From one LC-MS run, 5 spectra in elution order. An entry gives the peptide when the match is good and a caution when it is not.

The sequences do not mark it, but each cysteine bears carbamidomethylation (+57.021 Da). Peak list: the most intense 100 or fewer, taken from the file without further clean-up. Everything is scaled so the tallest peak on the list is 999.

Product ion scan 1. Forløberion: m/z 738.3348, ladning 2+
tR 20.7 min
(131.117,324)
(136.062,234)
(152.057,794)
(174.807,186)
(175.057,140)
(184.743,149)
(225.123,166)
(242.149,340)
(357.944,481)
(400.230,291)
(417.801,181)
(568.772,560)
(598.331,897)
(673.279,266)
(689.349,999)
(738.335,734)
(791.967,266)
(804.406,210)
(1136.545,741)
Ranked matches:
  LQSASSHS(+79.97)PTPQR (80%)
Assignments: 400.230 y3, 598.331 y5, 242.149 b2, 804.406 y7-H3PO4, 1136.545 y11-H3PO4, 568.772 y11-H3PO4(2+), 673.279 y12-NH3(2+), 225.123 b2-NH3, 689.349 precursor-H3PO4(2+), 738.335 precursor(2+)

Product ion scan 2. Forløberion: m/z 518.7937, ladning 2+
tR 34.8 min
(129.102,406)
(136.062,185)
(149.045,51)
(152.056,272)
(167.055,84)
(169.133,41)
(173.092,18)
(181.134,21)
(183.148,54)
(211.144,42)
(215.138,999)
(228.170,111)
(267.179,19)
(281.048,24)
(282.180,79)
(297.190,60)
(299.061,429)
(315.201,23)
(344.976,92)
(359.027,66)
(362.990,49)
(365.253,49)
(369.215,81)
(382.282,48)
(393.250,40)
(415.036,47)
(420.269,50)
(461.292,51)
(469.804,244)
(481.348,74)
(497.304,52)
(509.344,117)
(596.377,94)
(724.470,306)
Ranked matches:
  KVSIVS(+79.97)KPV (70%)
  KVS(+79.97)IVSKPV (30%)
Positional isomers that this scan does not fully resolve.
Assignments (top candidate): 215.138 y2, 228.170 b2, 315.201 b3, 211.144 b2-NH3, 297.190 b3-H2O, 509.344 b5-H2O, 596.377 b6-H3PO4, 724.470 b7-H3PO4, 469.804 precursor-H3PO4(2+)

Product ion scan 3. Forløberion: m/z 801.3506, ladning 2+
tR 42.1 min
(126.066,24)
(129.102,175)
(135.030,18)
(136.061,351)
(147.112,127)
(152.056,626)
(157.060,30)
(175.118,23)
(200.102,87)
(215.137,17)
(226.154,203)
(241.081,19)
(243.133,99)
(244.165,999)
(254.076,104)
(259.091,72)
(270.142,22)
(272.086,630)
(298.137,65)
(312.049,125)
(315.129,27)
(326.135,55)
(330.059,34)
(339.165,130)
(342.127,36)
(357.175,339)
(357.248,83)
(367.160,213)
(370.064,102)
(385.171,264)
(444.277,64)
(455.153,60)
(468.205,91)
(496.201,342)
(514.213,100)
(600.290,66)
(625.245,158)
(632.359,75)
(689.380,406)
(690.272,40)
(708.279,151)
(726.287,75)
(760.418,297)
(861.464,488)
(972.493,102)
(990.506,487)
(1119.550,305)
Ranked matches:
  SS(+79.97)DLEETAGSTSIPK (65%)
  S(+79.97)SDLEETAGSTSIPK (30%)
Positional isomers that this scan does not fully resolve.
Assignments (top candidate): 147.112 y1, 244.165 y2, 357.248 y3, 444.277 y4, 632.359 y6, 689.380 y7, 760.418 y8, 861.464 y9, 990.506 y10, 1119.550 y11, 370.064 b3, 129.102 y1-H2O, 226.154 y2-H2O, 972.493 y10-H2O, 157.060 b2-H3PO4, 272.086 b3-H3PO4, 385.171 b4-H3PO4, 514.213 b5-H3PO4, 215.137 internal LE-CO, 241.081 internal EE-H2O, 243.133 internal LE, 259.091 internal EE

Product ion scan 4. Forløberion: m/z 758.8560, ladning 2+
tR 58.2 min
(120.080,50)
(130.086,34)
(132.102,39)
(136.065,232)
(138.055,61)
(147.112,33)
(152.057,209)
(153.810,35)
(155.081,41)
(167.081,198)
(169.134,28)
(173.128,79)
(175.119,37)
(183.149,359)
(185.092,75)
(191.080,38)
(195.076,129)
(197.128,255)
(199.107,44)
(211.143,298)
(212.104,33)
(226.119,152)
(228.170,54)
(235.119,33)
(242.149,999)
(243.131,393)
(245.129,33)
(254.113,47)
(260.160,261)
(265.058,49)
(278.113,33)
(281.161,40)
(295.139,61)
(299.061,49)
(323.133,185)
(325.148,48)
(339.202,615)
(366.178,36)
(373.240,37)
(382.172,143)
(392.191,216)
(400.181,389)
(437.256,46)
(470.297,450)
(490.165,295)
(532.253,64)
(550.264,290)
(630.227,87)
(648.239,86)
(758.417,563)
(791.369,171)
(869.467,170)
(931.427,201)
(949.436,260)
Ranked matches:
  ASPS(+79.97)PQPSSQPLQI (70%)
  AS(+79.97)PSPQPSSQPLQI (20%)
Positional isomers that this scan does not fully resolve.
Assignments (top candidate): 132.102 y1, 260.160 y2, 470.297 y4, 869.467 y8, 648.239 b6, 242.149 y2-H2O, 243.131 y2-NH3, 325.148 b4-H3PO4, 550.264 b6-H3PO4, 630.227 b6-H2O, 949.436 b10-H3PO4, 339.202 internal QPL, 400.181 internal QPSS

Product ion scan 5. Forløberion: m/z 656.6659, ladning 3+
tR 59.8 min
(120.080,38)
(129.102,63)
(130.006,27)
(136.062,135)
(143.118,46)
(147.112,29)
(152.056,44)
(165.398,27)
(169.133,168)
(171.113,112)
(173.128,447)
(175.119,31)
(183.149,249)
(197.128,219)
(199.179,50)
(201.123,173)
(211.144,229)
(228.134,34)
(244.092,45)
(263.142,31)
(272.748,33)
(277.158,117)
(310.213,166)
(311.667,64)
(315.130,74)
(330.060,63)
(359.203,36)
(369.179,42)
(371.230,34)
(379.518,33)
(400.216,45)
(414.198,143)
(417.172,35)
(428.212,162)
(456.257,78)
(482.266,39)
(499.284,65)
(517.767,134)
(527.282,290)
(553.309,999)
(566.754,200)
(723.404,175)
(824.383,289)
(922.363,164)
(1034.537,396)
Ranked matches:
  VAENIPVIPLSDS(+79.97)PPPSR (98%)
Mods: phosphorylation on S13
Elemental formula: C84H139N22O30P
Precursor mass error: -0.3 ppm
Bond coverage: 10 of 17
Peptide ends: one end was not made by the enzyme
Residues whose order the peaks leave open: V1-A2, E3-N4, P6-V7, P9-L10, S11-S13, P16-S17
Assignments: 175.119 y1, 359.203 y3, 456.257 y4, 553.309 y5, 277.158 y5(2+), 922.363 y8, 566.754 y10(2+), 171.113 b2, 414.198 b4, 527.282 b5, 723.404 b7, 311.667 y6-H3PO4(2+), 369.179 y7-H3PO4(2+), 824.383 y8-H3PO4, 517.767 y10-H3PO4(2+), 143.118 a2, 499.284 a5, 169.133 internal PV-CO, 173.128 internal LS-CO, 183.149 internal IP-CO, 197.128 internal PV, 201.123 internal LS, 211.144 internal IP, 228.134 internal NI, 244.092 internal EN, 310.213 internal IPV, 315.130 internal AEN, 428.212 internal AENI

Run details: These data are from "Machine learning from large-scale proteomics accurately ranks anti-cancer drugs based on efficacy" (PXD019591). Organism(s): Homo sapiens. Recorded for this sample: material: cancer cell line. Protease: trypsin. Acquired on Q Exactive Plus.